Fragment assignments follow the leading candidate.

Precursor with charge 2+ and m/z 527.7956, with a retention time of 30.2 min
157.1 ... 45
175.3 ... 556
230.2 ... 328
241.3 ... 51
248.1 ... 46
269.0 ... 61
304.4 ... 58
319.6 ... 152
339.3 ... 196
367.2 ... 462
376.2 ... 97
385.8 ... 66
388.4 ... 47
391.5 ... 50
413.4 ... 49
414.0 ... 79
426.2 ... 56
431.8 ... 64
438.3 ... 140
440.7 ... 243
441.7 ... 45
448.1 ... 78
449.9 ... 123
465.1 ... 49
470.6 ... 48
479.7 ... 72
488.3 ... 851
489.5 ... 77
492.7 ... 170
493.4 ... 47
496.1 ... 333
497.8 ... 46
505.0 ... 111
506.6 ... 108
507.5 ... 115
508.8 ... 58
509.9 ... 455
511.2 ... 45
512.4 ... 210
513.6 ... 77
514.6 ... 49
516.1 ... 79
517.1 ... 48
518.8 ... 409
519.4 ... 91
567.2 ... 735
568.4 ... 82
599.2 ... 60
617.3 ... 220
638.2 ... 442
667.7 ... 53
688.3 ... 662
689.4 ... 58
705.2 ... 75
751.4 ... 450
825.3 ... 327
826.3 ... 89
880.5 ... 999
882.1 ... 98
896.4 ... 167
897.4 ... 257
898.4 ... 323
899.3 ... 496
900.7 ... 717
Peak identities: 157.1 is y1-18 | 175.3 is y1 | 319.6 is b4^2+ | 339.3 is a1 | 367.2 is b1 | 376.2 is b5^2+ | 438.3 is b2 | 440.7 is b6^2+ | 488.3 is y4 | 518.8 is p-18^2+ | 567.2 is b3 | 568.4 is b3 isotope | 599.2 is y5-18 | 617.3 is y5 | 638.2 is b4 | 688.3 is y6 | 689.4 is y6 isotope | 751.4 is b5 | 880.5 is b6
Peptide: (+229.16)-HAEALER (98%)
Modifications: a TMT 6/10/11-plex tag on the N-terminus; Explained intensity: 53%; Bond coverage: 6 of 6; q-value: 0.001; Stretches of unproven order: none

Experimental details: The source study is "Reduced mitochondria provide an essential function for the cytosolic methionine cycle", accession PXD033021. Sampled organism(s): Paratrimastix pyriformis. The sample: material: cells; tmt channels: differential centrifugation subcellular fractions (LOPIT). Protein cleavage by trypsin. Recorded with CID fragmentation (instrument: Orbitrap Fusion). MS2 resolution: low (0.5 m/z tolerance).